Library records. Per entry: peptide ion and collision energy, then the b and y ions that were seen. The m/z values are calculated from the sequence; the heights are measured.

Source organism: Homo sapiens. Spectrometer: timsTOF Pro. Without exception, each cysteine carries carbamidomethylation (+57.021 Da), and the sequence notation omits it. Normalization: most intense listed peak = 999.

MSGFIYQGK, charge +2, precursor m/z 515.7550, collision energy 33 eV
332.1928	771	y3
495.2562	409	y4
608.3402	999	y5
755.4086	733	y6
899.4622	124	y8

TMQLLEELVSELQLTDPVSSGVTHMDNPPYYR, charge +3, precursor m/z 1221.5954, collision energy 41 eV
361.1540	910	b3
474.2381	623	b4
587.3221	594	b5
695.3511	999	y5
716.3647	455	b6
812.3646	613	y14^2+
845.4073	148	b7
958.4914	821	b8
1018.4625	663	y18^2+
1057.5598	979	b9
1075.0046	791	y19^2+
1139.0338	663	y20^2+
1144.5918	109	b10
1195.5759	623	y21^2+
1303.6132	574	y23^2+
1304.6624	485	b24^2+
1538.7321	732	y27^2+

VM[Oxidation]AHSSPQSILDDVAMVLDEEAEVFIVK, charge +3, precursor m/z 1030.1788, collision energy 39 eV
359.2653	480	y3
427.6949	953	b8^2+
506.3337	472	y4
542.2391	542	b5
605.4021	457	y5
629.2712	403	b6
641.8085	999	b12^2+
699.3219	434	b13^2+
734.4447	589	y6
748.8561	929	b14^2+
784.3747	666	b15^2+
796.9156	565	y14^2+
805.4818	341	y7
849.8949	449	b16^2+
899.4291	929	b17^2+
934.5244	380	y8
1054.4987	287	b10
1142.5272	612	b21^2+
1178.5940	101	y10
1282.6096	139	b12
1291.6780	287	y11
1592.8240	248	y14

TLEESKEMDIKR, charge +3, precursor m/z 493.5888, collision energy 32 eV
303.2139	714	y2
416.2980	428	y3
460.2551	579	y7^2+
503.7711	396	y8^2+
531.3250	484	y4
568.2924	619	y9^2+
632.8137	896	y10^2+
662.3654	999	y5
791.4080	523	y6
919.5030	460	y7